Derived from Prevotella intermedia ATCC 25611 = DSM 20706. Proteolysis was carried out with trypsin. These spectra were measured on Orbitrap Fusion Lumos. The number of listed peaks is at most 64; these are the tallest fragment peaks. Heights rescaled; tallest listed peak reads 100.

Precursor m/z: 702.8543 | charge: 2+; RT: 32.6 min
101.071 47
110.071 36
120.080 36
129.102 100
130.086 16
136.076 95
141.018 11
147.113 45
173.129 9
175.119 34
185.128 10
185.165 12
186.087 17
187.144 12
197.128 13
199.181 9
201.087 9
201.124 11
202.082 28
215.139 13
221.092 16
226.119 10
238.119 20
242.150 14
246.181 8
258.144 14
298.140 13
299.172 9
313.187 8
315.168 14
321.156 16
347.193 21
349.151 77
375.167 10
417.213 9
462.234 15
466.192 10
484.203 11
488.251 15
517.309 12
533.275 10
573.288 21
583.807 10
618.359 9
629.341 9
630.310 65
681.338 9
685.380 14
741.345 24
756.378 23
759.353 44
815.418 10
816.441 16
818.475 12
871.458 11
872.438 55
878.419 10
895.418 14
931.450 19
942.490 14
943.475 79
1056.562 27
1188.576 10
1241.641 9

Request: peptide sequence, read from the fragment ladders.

The uncharged mass of the precursor at m/z 702.8543 (2+) is 1403.694 Da.

y series, C-terminal residue first, counted from water plus a proton (19.018):
y1 147.113: +128.095 = K
y3 347.193: +200.080 = perhaps A + E (order unknown)
y5 573.288: +226.095 = perhaps E + P (order unknown)
y6 630.310: +57.022 = G
y7 759.353: +129.043 = a gap consistent with E
y8 872.438: +113.085 = L/I
y9 943.475: +71.037 = A
y10 1056.562: +113.087 = L/I
y12 1241.641: +185.079 = perhaps A + N, or G + Q (order unknown)
Mass difference, last y ion to MH+: 163.06 = Y

b series (read from the N-terminus; start 1.007, a proton):
b2 221.092: +220.085 = perhaps G + Y (order unknown)
b3 349.151: +128.059 = Q
b4 462.234: +113.083 = L/I
b5 533.275: +71.041 = A

Given the precursor mass, the b ion at 221.092 and the y ion at 1241.641 break bonds that are 57.02 apart: G

These singly charged ions give only part of the sequence: YGQLAL[129.043 Da]G[226.095 Da][200.080 Da]K. Any L could be I.

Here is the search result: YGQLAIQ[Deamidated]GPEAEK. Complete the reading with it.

The gap of 129.043 is Q[Deamidated], calculated 129.043.
The gap of 226.095 is PE, calculated 226.095.
The gap of 200.080 is AE, calculated 200.080.
The peptide's calculated mass is 1403.693 Da.

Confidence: 99%
Assigned peaks: 101.071 (Imm-Q), 129.102 (y1-H2O), 130.086 (y1-NH3), 136.076 (Imm-Y), 147.113 (y1), 185.128 (internal LA), 186.087 (internal GQ), 201.087 (internal EA), 221.092 (b2), 242.150 (internal QL), 258.144 (y2-H2O), 298.140 (internal PEA), 299.172 (internal GQL), 313.187 (internal QLA), 321.156 (a3), 347.193 (y3), 349.151 (b3), 462.234 (b4), 533.275 (b5), 573.288 (y5), 583.807 (y11-H2O++), 630.310 (y6), 741.345 (y7-H2O), 759.353 (y7), 872.438 (y8), 943.475 (y9), 1056.562 (y10), 1241.641 (y12)